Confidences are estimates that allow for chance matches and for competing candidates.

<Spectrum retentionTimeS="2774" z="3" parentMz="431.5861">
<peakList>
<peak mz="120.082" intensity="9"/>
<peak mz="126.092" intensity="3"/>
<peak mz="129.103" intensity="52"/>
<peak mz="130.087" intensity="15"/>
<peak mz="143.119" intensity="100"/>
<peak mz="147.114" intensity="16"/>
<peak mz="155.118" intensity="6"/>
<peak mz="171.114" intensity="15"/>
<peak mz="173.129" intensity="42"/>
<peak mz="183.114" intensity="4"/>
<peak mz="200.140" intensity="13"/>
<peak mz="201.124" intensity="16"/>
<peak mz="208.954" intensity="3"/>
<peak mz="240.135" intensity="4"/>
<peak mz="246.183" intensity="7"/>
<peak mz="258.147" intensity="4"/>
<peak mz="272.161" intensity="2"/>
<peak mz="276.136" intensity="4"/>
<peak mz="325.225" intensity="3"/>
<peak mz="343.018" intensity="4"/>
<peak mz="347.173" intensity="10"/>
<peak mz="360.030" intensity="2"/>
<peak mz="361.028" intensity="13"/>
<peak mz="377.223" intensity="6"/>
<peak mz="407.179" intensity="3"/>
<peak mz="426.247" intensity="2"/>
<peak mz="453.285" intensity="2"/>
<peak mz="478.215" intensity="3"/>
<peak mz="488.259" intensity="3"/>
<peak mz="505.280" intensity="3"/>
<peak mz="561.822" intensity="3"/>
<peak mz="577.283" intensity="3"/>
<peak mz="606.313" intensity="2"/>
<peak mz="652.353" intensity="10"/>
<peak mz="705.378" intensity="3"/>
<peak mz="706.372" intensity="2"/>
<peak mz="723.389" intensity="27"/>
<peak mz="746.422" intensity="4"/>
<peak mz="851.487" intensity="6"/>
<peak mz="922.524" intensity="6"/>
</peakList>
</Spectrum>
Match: GLSLAKAFQMVK
How sure: firm
PTMs: none | Calculated mass: 1291.7322 Da | Bonds covered: 10 of 11 | Measured neutral mass: 1291.736 Da | Residues whose order the peaks leave open: G1-L2
Annotated peaks: 147.11 y1; 246.18 y2; 377.22 y3; 505.28 y4; 652.35 y5; 723.39 y6; 851.49 y7; 426.25 y7^2; 922.52 y8; 561.82 y10^2; 171.11 b2; 258.15 b3; 129.10 y1-H2O; 130.09 y1-NH3; 488.26 y4-NH3; 240.14 b3-H2O; 143.12 a2; 173.13 internal LS-CO; 183.11 internal LS-H2O; 200.14 internal AK; 201.12 internal LS; 272.16 internal SLA; 276.14 internal FQ; 347.17 internal AFQ; 407.18 internal FQM; 478.22 internal AFQM; 120.08 imm(F)

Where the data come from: The sample material stems from Homo sapiens. The peptides result from digestion with trypsin. How were the ions fragmented? By HCD.